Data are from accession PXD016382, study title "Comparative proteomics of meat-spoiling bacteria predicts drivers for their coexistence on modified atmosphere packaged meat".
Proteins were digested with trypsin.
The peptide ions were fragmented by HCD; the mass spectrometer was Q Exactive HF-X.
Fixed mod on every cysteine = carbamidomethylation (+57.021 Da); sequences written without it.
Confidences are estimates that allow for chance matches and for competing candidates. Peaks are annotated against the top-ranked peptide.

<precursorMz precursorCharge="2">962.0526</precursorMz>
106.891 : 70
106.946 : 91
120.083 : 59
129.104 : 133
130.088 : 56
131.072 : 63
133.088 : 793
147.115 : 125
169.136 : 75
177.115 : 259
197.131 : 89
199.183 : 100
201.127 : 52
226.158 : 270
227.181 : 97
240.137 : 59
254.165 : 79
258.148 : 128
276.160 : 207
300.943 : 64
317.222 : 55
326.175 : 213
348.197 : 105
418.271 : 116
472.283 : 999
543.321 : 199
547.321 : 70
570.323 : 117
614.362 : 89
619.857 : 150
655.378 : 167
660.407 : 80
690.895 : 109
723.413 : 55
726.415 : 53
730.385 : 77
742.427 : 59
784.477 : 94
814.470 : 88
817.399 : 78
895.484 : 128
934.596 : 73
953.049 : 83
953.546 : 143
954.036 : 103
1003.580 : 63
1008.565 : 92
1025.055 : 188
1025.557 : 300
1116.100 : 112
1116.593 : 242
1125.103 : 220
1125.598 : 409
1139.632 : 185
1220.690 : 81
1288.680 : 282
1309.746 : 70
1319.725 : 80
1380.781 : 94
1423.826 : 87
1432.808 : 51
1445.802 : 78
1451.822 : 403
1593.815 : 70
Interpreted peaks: 147.115 y1+, 276.160 y2+, 472.283 y4+, 543.321 y5+, 614.362 y6+, 254.165 b2+, 814.470 b7+, 1139.632 b10+, 570.323 b10++, 619.857 b11++, 1309.746 b12+, 655.378 b12++, 1380.781 b13+, 690.895 b13++, 1451.822 b14+, 726.415 b14++, 129.104 y1-H2O+, 130.088 y1-NH3+, 258.148 y2-H2O+, 1220.690 b11-H2O+, 1423.826 a14+, 953.049 parent-H2O++, 953.546 parent-NH3++, 240.137 int AAP, 326.175 int PID
Proposed peptide: RPGYINLPIDVAAAPVEK 0.99
Intensity explained: 43%; Bond coverage: 9 of 17; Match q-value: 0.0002; Species: Brochothrix thermosphacta; Residues the ladder does not order: R1-P2, G3-L7, P8-D10, P15-V16